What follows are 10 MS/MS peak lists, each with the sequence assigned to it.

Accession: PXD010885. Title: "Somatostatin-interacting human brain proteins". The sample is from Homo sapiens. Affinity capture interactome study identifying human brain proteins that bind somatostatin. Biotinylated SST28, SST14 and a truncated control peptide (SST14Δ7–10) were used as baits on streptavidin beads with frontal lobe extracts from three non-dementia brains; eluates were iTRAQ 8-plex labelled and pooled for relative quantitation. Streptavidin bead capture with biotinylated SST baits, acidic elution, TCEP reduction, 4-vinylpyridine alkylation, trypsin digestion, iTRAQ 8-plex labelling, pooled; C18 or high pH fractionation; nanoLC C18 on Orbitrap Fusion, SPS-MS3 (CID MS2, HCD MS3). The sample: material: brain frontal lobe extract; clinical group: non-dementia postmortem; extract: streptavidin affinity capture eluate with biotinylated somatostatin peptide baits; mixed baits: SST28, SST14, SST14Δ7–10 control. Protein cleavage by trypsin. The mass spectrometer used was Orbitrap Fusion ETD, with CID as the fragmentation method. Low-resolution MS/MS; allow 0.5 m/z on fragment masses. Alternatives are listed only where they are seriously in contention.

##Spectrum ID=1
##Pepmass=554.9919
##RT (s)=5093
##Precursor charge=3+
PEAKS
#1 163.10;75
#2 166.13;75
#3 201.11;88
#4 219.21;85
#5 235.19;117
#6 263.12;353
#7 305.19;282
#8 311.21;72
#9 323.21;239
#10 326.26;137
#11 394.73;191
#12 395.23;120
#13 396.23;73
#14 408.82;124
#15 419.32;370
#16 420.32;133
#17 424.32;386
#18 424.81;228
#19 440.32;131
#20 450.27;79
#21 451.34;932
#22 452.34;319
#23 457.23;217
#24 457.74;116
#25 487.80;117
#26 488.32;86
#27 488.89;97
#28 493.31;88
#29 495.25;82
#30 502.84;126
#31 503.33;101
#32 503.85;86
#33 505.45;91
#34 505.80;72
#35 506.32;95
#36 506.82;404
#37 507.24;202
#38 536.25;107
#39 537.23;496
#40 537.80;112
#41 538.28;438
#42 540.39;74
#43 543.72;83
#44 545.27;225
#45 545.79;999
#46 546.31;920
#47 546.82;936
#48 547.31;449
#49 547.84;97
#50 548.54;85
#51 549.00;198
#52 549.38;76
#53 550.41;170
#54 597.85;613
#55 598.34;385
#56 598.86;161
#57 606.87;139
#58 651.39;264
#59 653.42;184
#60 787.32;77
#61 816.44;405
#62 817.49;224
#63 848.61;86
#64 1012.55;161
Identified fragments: y3++ = 326.26; b5++ = 408.82; b2 = 419.32; b2 isotope = 420.32; y5++ = 424.32; y1 = 451.34; y1 isotope = 452.34; b6++ = 457.23; y6++ = 505.80; b7++ = 506.82; y2 = 550.41; b9-H2O++ = 597.85; b9++ = 606.87; y3 or y9++ = 651.39; b4 = 653.42; b5 = 816.44; b5 isotope = 817.49; b7 = 1012.55
Interpretation: (itraq8)-GGAYYPVTVK(itraq8)
P(correct): 0.99
Explained intensity: 36%; Neutral mass: 1661.954 Da; Residues the ladder does not order: G1-G2, A3-Y4

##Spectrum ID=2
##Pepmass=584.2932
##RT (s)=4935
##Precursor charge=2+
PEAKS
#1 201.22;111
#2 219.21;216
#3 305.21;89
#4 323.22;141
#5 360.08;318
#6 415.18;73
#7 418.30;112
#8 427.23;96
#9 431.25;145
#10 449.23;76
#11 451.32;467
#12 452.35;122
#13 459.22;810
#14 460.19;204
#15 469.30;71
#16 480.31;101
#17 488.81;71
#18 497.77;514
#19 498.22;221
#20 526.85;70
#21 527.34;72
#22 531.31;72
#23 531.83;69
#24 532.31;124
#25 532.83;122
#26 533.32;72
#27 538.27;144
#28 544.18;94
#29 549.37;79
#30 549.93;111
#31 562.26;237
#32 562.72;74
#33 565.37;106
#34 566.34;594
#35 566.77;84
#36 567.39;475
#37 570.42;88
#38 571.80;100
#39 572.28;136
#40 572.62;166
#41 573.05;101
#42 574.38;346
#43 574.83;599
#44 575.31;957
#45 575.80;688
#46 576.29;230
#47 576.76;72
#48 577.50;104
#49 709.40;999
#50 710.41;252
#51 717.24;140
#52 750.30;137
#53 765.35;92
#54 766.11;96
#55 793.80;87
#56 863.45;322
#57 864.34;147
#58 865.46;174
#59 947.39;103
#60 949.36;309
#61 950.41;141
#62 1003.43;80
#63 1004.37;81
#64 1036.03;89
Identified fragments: b3 = 360.08; y1 = 451.32; y1 isotope = 452.35; b4 = 459.22; b4 isotope = 460.19; y6-H2O++ = 488.81; y6++ = 497.77; p-H2O++ = 575.31; y3 = 709.40; y3 isotope = 710.41; b6 = 717.24; y5 = 865.46
Interpretation: (ac)-MEGVEEK(itraq8)
P(correct): 0.95
Explained intensity: 38%; Neutral mass: 1166.572 Da; Residues the ladder does not order: none

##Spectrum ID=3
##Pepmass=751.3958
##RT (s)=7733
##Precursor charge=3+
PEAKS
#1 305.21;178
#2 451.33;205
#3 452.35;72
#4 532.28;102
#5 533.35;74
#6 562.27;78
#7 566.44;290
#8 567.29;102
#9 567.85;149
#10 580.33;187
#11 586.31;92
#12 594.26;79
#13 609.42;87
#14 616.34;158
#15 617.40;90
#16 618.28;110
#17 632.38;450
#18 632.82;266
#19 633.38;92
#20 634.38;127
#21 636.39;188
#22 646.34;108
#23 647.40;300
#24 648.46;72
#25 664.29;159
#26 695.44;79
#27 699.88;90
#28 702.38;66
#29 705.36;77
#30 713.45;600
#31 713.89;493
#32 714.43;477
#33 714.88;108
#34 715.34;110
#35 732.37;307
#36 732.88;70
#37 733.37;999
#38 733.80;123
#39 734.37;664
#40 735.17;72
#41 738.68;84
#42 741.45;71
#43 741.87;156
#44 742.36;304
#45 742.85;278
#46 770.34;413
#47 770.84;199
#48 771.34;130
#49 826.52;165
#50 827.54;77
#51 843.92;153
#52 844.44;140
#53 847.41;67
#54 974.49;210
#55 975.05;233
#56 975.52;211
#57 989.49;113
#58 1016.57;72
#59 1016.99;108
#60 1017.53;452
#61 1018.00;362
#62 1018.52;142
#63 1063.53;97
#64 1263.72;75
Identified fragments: y1 = 451.33; b8++ = 532.28; b3-H2O = 562.27; y2 = 566.44; y2 isotope = 567.29; b9++ = 567.85; b3 = 580.33; y7-H2O++ = 586.31; b10++ = 632.38; y3-H2O = 695.44; y3 = 713.45; b11++ = 713.89; b12++ = 770.34; y4 = 826.52; y4 isotope = 827.54; b13++ = 843.92; y5 = 989.49; b8 = 1063.53; b10 = 1263.72
Interpretation: (itraq8)-M(ox)GAPESGLAEYLFDK(itraq8)
P(correct): 0.90
Explained intensity: 31%; Neutral mass: 2251.166 Da; Residues the ladder does not order: M1-A3, P4-L8

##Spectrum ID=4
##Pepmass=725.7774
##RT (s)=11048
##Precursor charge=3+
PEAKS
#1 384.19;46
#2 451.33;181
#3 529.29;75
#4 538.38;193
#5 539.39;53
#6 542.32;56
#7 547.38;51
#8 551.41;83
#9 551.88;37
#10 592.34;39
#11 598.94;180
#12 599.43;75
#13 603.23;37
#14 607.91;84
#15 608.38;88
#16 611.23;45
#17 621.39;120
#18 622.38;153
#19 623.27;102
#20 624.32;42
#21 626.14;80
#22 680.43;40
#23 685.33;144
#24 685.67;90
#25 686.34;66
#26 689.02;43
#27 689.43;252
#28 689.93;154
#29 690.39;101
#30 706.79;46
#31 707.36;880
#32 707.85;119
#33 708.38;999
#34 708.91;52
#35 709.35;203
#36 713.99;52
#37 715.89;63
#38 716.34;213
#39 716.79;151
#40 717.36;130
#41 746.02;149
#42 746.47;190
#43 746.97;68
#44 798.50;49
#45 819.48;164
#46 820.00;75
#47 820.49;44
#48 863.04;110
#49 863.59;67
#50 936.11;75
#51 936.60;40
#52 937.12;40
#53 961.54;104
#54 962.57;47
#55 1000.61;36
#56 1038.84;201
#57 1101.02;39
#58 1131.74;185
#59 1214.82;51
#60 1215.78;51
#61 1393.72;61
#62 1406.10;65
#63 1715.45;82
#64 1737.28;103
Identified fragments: y1 = 451.33; y2 = 538.38; y2 isotope = 539.39; b7-H2O++ = 542.32; b7++ = 551.41; b8-H2O++ = 598.94; b8++ = 608.38; b9-H2O++ = 680.43; y3 = 685.33; b9++ = 689.43; b10++ = 746.02; y4 = 798.50; b11++ = 819.48; b12++ = 863.04; y5 = 961.54; y5 isotope = 962.57; b6 = 1000.61; b8 = 1214.82
Interpretation: (itraq8)-LIILENTIYLFSK(itraq8)
P(correct): 0.90
Explained intensity: 26%; Neutral mass: 2174.310 Da; Residues the ladder does not order: L1-N6

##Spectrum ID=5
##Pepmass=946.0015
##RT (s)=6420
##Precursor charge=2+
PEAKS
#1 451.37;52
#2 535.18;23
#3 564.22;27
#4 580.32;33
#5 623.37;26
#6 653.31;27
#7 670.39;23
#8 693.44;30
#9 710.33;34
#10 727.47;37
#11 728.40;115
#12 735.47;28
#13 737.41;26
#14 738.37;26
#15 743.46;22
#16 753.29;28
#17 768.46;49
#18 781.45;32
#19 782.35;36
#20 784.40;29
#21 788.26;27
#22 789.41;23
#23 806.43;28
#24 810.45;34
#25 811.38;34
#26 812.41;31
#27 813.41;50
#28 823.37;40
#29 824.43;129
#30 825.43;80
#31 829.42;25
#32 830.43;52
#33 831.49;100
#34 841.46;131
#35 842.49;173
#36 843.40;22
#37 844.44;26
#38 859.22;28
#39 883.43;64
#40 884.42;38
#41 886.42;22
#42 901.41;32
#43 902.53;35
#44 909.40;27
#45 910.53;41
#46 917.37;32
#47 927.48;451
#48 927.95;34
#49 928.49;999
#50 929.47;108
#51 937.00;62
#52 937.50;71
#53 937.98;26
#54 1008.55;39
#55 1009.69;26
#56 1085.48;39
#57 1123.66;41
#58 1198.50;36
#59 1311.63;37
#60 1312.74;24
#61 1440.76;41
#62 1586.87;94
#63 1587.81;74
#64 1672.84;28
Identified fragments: y1 = 451.37; y2 = 580.32; b3 = 653.31; y3 = 693.44; b4 = 768.46; y4 = 806.43; b5 = 883.43; b5 isotope = 884.42; p-H2O++ = 937.00; y6 = 1008.55; y6 isotope = 1009.69; b7 = 1085.48; y7 = 1123.66; b8 = 1198.50; b9 = 1311.63; b9 isotope = 1312.74; b10 = 1440.76
Interpretation: (itraq8)-SFNDDAMLIEK(itraq8)
P(correct): 0.90
Explained intensity: 16%; Neutral mass: 1889.988 Da; Residues the ladder does not order: S1-N3, A6-M7

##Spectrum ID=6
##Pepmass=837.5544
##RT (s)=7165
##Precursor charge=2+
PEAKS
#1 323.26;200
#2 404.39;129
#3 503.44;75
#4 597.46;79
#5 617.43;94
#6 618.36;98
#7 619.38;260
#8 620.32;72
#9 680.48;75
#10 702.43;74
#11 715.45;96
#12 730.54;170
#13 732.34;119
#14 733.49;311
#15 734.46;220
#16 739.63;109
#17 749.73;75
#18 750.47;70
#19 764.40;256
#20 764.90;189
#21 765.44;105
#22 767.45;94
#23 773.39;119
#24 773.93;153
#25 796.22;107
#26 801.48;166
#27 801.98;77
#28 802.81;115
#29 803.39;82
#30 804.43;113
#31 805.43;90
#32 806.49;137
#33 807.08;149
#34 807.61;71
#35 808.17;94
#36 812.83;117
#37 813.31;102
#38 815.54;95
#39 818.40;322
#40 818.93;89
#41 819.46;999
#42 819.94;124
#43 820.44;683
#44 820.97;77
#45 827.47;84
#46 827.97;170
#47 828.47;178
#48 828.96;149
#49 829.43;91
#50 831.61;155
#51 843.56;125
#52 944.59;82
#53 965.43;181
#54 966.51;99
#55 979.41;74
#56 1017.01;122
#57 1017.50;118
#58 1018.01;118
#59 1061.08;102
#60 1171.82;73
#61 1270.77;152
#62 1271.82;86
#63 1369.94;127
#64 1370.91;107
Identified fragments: b1 = 404.39; b2 = 503.44; b3 = 617.43; y3-NH3 = 618.36; a4 = 702.43; b4 = 730.54; p-H2O++ = 828.47; y5 = 831.61; b5 = 843.56; y6 = 944.59; y8 = 1171.82; y9 = 1270.77; y9 isotope = 1271.82
Interpretation: (itraq8)-VVNIIPVIAK(itraq8)
P(correct): 0.90
Explained intensity: 16%; Neutral mass: 1673.094 Da; Residues the ladder does not order: P6-K10

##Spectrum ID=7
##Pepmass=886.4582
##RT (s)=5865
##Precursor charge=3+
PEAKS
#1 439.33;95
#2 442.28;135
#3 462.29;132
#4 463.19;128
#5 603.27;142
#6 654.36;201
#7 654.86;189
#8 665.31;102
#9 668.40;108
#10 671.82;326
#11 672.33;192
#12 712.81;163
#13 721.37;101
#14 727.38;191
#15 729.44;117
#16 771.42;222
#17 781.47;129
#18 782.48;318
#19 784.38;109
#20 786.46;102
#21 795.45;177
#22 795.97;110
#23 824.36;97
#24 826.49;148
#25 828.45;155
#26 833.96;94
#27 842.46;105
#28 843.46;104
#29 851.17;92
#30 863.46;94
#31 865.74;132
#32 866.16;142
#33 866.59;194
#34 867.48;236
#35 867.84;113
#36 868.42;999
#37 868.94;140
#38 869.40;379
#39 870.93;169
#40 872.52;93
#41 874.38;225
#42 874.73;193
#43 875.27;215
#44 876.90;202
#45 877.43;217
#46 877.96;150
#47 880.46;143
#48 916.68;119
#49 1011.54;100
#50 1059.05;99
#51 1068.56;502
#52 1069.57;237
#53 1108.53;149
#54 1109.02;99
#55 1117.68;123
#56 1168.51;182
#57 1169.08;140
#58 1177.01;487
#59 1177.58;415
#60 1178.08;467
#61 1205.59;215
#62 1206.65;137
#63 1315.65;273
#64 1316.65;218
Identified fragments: b1 = 442.28; y10++ = 603.27; y11++ = 671.82; y5 = 727.38; y12++ = 729.44; b11++ = 795.45; y6 = 826.49; b14++ = 916.68; y8 = 1011.54; y18++ = 1059.05; y9 = 1068.56; y9 isotope = 1069.57; y19++ = 1108.53; b18++ = 1177.58; y10 = 1205.59; y10 isotope = 1206.65; b9 = 1315.65; b9 isotope = 1316.65
Interpretation: (itraq8)-HVEVQVFGDHHGNAVYLFER
P(correct): 0.99
Explained intensity: 30%; Neutral mass: 2656.353 Da; Residues the ladder does not order: E3-G8, N13-A14, Y16-F18, E19-R20

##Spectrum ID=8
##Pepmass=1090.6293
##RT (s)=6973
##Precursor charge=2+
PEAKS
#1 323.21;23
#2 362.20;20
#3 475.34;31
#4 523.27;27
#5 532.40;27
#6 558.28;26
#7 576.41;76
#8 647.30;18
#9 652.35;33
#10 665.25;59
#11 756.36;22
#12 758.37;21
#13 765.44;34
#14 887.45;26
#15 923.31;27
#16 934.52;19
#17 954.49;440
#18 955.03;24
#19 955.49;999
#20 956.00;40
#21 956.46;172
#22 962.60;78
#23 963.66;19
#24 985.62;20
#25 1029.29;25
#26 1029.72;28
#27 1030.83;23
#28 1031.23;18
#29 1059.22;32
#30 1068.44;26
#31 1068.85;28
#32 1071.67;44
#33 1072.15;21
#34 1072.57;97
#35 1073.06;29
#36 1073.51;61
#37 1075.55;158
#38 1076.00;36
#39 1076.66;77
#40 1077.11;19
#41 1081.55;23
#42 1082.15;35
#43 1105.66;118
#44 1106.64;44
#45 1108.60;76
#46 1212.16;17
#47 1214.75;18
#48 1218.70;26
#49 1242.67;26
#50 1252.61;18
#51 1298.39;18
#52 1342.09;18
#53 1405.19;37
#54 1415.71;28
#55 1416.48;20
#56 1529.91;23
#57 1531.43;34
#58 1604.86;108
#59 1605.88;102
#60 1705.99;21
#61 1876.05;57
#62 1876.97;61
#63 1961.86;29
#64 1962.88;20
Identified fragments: b1 = 362.20; b2 = 475.34; b3-H2O = 558.28; b3 = 576.41; y4 = 652.35; b5-H2O = 756.36; y5 = 765.44; a7 = 934.52; b7 = 962.60; b7 isotope = 963.66; b8 = 1075.55; p-H2O++ = 1081.55; y9 = 1105.66; y9 isotope = 1106.64; y10 = 1218.70; b10-NH3 = 1242.67; b12 = 1415.71; y14 = 1604.86; y14 isotope = 1605.88; y15 = 1705.99
Interpretation: (itraq8)-GLTPTGMLPSGVLSGGK(itraq8)
P(correct): 0.90
Explained intensity: 25%; Neutral mass: 2179.244 Da; Residues the ladder does not order: P4-M7, P9-V12, S14-K17

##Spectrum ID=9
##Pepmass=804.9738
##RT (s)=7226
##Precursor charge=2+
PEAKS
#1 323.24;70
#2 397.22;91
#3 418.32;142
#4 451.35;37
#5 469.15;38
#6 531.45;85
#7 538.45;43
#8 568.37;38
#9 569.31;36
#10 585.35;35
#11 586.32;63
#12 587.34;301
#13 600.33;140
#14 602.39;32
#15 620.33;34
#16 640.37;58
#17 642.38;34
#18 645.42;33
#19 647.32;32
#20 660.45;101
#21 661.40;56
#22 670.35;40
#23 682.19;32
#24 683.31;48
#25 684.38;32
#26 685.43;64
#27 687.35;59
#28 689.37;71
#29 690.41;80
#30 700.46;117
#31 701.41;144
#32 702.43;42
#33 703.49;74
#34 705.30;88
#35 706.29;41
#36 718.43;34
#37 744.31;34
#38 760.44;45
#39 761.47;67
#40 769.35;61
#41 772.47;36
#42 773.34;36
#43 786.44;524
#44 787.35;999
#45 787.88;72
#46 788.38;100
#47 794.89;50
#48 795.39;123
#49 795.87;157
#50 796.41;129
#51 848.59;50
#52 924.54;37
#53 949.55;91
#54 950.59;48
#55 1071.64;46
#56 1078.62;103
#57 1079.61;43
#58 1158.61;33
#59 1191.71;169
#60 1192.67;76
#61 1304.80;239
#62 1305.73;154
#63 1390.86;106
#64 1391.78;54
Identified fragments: b1 = 418.32; y1 = 451.35; b2 = 531.45; y2 = 538.45; y7-H2O++ = 587.34; b3-H2O = 642.38; b3 = 660.45; b3 isotope = 661.40; y3 = 685.43; b4 = 761.47; p-H2O++ = 795.87; y4 = 848.59; b5 = 924.54; y5 = 949.55; y5 isotope = 950.59; b6 = 1071.64; y6 = 1078.62; y6 isotope = 1079.61; b7 = 1158.61; y7 = 1191.71; y7 isotope = 1192.67
Interpretation: (itraq8)-LIETYFSK(itraq8)
P(correct): 0.99
Explained intensity: 29%; Neutral mass: 1607.933 Da; Residues the ladder does not order: none

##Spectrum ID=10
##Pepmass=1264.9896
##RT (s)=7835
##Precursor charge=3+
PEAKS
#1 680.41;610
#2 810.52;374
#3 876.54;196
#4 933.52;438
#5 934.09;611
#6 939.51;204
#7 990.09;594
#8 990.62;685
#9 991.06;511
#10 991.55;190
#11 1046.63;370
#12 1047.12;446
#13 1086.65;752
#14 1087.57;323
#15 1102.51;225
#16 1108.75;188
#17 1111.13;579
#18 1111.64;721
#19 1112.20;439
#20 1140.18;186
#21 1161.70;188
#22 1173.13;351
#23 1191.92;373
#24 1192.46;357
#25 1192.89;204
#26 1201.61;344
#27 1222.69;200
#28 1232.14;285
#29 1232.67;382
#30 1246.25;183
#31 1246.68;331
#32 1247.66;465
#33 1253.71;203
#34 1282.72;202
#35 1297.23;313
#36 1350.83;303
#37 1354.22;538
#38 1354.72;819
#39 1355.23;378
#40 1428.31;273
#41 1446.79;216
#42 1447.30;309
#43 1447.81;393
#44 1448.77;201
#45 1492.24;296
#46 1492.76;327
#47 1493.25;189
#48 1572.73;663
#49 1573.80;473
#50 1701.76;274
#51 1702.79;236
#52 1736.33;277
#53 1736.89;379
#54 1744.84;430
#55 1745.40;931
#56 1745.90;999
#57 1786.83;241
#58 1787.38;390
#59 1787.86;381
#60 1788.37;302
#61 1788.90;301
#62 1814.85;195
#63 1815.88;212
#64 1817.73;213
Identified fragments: y6 = 810.52; b9++ = 876.54; b10++ = 933.52; y7 = 939.51; b11++ = 990.09; b12++ = 1046.63; y8 = 1086.65; y8 isotope = 1087.57; b13-H2O++ or b13-NH3++ = 1102.51; b4 = 1108.75; b13++ = 1111.13; y9 = 1201.61; b16++ = 1232.67; b6 = 1350.83; b18++ = 1354.22; b20++ = 1492.24; y13 = 1572.73; y13 isotope = 1573.80; y14 = 1701.76; y14 isotope = 1702.79; y15 = 1814.85; y15 isotope = 1815.88
Interpretation: (itraq8)-LEK(itraq8)EIETYHNLLEGGQEDFESSGAGK(itraq8)
P(correct): 0.90
Explained intensity: 34%; Neutral mass: 3791.947 Da; Residues the ladder does not order: L1-E4, I5-E6, T7-H9, G14-Q16, S21-K26